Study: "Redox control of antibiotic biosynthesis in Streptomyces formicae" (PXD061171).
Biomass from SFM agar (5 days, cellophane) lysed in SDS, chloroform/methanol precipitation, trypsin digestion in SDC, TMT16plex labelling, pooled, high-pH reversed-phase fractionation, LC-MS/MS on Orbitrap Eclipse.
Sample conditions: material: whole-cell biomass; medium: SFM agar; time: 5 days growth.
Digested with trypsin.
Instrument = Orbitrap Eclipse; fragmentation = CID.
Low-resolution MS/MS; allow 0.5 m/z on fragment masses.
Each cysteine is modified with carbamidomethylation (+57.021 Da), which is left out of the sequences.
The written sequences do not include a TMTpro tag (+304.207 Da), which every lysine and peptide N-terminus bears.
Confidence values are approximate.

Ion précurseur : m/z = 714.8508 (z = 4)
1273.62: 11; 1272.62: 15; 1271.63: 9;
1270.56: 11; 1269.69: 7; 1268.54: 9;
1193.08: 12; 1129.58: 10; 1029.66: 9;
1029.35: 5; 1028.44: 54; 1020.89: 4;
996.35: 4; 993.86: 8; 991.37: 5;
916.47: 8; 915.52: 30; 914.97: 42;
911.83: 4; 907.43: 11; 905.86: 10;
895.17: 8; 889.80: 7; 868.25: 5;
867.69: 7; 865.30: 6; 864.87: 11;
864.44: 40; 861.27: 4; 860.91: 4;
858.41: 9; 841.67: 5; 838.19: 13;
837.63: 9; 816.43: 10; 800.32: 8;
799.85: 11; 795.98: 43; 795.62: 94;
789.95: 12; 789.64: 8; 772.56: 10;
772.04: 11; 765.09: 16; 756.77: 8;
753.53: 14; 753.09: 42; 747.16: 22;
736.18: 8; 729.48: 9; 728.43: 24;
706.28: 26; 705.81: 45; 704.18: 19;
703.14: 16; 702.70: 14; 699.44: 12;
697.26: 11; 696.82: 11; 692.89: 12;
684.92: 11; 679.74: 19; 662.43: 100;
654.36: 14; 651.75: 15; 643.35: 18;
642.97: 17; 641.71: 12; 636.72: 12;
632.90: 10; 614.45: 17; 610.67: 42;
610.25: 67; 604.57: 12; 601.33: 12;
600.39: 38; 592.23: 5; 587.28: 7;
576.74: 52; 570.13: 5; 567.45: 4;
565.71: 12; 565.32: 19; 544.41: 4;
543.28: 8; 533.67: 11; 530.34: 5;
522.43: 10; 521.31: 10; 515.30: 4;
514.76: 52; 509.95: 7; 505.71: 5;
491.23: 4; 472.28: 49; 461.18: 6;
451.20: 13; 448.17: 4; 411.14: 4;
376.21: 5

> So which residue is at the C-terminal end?
Arginine, i.e. R.

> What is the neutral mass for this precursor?
First m/z − 1.00728, then × 4: 2855.374 Da.

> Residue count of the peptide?
25 residues in total.

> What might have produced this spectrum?
HGRPFEAQDGAGAETPDSEGAPVTR
Posterior probability: 99%
Other possibilities: none

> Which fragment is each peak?
472.28 -> y4; 543.28 -> y5; 600.39 -> y6; 816.43 -> y8; 1129.58 -> y11; 565.32 -> y11^2+; 614.45 -> b8^2+; 864.44 -> b14^2+; 576.74 -> b14^3+; 610.25 -> b15^3+; 1020.89 -> b17^2+; 753.09 -> b19^3+; 1193.08 -> b21^2+; 795.98 -> b21^3+; 514.76 -> b6^2+ or y10^2+; 914.97 -> y19^2+ or b15^2+; 1028.44 -> y10 or b6; 544.41 -> y5 13C; 601.33 -> y6 13C

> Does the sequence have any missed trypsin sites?
None.

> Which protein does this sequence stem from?
Tricorn protease homolog (KY5_2665c, A0A291Q885), residues 531 to 555.